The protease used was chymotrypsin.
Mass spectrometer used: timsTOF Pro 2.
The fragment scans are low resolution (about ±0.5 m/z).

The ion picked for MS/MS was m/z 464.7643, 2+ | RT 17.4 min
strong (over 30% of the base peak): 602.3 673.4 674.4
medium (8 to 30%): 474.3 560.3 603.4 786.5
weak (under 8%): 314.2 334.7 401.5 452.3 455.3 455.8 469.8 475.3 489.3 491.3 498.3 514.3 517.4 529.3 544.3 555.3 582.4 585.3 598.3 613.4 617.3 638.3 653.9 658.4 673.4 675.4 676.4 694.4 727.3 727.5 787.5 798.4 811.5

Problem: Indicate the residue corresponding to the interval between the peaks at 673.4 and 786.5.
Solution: Here the gap is 113.1, a match for leucine or isoleucine (L/I) with its residue mass of 113.1.

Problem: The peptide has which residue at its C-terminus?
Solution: Leucine or isoleucine (L/I)

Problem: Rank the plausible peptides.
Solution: AAIAQADRL
How sure: confident

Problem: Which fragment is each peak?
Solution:
455.3 → b5
474.3 → y4
475.3 → y4 M+1
498.3 → a6
585.3 → y5-NH3
602.3 → y5
603.4 → y5 M+1
613.4 → a7
673.4 → y6
786.5 → y7
787.5 → y7 M+1

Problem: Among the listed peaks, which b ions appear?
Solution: b5.